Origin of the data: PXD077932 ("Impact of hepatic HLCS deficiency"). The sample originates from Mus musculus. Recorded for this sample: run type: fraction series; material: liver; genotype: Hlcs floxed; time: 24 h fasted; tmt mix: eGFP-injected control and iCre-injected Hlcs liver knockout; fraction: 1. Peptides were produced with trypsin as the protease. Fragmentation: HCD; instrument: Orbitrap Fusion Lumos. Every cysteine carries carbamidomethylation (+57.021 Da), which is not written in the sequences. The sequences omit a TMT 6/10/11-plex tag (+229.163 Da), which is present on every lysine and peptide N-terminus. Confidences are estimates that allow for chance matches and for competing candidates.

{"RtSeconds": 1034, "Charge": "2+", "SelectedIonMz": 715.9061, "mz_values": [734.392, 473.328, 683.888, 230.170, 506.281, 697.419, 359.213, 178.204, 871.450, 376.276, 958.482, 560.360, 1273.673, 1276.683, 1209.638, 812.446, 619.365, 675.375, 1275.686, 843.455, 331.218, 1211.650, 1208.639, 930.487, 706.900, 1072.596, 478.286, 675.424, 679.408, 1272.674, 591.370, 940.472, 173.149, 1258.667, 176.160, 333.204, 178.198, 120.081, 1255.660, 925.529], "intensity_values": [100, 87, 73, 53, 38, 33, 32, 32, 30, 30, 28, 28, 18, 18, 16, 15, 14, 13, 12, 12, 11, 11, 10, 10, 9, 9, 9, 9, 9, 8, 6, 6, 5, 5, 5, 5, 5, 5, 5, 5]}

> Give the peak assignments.
F immonium (120.081) | intact tag (230.170) | a1 (331.218) | b1 (359.213) | y1 (376.276) | y2 (473.328) | a2 (478.286) | b2 (506.281) | y3 (560.360) | a3 (591.370) | b3 (619.365) | y4-H2O (679.408) | y4 (697.419) | parent-H2O 2+ (706.900) | b4 (734.392) | y5 (812.446) | a5 (843.455) | b5 (871.450) | y6 (925.529) | a6 (930.487) | b6-H2O (940.472) | b6 (958.482) | y7 (1072.596)

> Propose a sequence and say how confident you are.
EFIDHSPK
P(correct): 99%
Runners-up: n/a